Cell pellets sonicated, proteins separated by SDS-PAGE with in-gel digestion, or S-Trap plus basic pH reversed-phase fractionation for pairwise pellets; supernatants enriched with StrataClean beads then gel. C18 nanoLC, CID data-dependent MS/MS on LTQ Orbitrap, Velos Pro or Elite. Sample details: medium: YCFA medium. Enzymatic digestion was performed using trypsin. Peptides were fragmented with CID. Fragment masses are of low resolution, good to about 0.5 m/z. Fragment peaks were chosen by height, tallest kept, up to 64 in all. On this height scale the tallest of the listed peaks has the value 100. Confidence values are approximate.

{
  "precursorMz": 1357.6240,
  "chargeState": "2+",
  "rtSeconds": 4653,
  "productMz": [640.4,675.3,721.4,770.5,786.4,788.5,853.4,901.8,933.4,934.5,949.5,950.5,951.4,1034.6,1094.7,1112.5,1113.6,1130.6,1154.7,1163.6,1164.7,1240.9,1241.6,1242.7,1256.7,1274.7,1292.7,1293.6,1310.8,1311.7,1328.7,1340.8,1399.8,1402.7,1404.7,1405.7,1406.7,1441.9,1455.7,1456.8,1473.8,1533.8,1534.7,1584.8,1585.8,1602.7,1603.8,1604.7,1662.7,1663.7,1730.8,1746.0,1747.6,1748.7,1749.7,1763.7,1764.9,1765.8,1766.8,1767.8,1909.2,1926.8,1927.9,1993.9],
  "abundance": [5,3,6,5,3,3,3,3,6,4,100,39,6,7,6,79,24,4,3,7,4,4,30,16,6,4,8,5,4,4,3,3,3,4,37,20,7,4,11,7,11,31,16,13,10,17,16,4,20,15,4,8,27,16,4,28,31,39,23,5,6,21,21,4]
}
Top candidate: GQAATVFLYTEEYEYPMSLMGADK (good)
Elemental formula: C122H180N26O40S2 | Calculated monoisotopic mass: 2713.2292 Da | Precursor error: +1.6 ppm | Backbone bonds with an ion: 10 of 23 | Protein: Alpha-glucosidase (SAMN02745229_02844, A0A1M5ZZ77) | Protein positions: 36-59 | Precursor neutral mass: 2713.233 Da | Order taken from the database: G1-F7, P16-M17, S18-K24
Interpreted peaks:
675.3	b7+
721.4	y7+
770.5	b8-H2O+
788.5	b8+
933.4	b9-H2O+
949.5	y9+
950.5	y9+ isotope
1034.6	b10-H2O+
1112.5	y10+
1113.6	y10+ isotope
1163.6	b11-H2O+
1241.6	y11+
1242.7	y11+ isotope
1292.7	b12-H2O+
1404.7	y12+
1405.7	y12+ isotope
1455.7	b13-H2O+
1473.8	b13+
1533.8	y13+
1534.7	y13+ isotope
1584.8	b14-H2O+
1602.7	b14+
1603.8	b14+ isotope
1662.7	y14+
1663.7	y14+ isotope
1763.7	y15+
1764.9	y15+ isotope
1765.8	b15+
1766.8	b15+ isotope
1926.8	y16+
1927.9	y16+ isotope
1993.9	b17+